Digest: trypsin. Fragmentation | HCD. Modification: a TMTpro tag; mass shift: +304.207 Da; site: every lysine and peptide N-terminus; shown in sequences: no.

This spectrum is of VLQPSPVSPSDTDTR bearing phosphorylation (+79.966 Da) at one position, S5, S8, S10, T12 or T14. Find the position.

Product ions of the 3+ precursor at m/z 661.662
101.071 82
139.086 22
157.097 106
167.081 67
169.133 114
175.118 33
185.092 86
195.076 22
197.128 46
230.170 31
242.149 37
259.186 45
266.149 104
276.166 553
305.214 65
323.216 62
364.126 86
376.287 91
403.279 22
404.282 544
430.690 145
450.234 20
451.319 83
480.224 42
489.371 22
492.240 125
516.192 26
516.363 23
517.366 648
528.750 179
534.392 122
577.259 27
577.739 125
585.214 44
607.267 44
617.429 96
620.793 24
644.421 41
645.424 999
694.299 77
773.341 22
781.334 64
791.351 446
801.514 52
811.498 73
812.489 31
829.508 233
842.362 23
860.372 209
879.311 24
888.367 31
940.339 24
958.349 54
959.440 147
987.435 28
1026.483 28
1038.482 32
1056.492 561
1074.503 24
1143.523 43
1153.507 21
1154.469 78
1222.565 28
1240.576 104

On the basis of y6 at 694.299 and y7 at 791.351, the site that fits is S8, not S10. Ion(s) y10^2 at 577.739, b5 at 829.508 and y10 at 1154.469: match for S8, no match for S5. Judged by y4 at 492.240, y6 at 694.299 and y7 at 791.351, the fit is to S8 and not to T12. Answer: S8 (VLQPSPVS[+79.9663]PSDTDTR).

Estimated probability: 99%
Labelled peaks: 175.118 is y1; 276.166 is y2; 492.240 is y4; 607.267 is y5; 694.299 is y6; 791.351 is y7; 958.349 is y8; 1154.469 is y10; 577.739 is y10^2; 404.282 is b1; 517.366 is b2; 645.424 is b3; 829.508 is b5; 773.341 is y7-H2O; 860.372 is y8-H3PO4; 940.339 is y8-H2O; 430.690 is y8-H3PO4^2; 959.440 is y9-H3PO4; 480.224 is y9-H3PO4^2; 1056.492 is y10-H3PO4; 528.750 is y10-H3PO4^2; 1143.523 is y11-H3PO4; 1240.576 is y12-H3PO4; 620.793 is y12-H3PO4^2; 811.498 is b5-H2O; 812.489 is b5-NH3; 376.287 is a1; 489.371 is a2; 617.429 is a3; 801.514 is a5; 157.097 is int. PS-CO; 167.081 is int. PS-H2O; 169.133 is int. PV-CO; 185.092 is int. PS; 197.128 is int. PV; 242.149 is int. LQ; 364.126 is int. PVS[+79.9663]; 516.192 is int. PSDTD; 101.071 is imm(Q); 305.214 is tag ion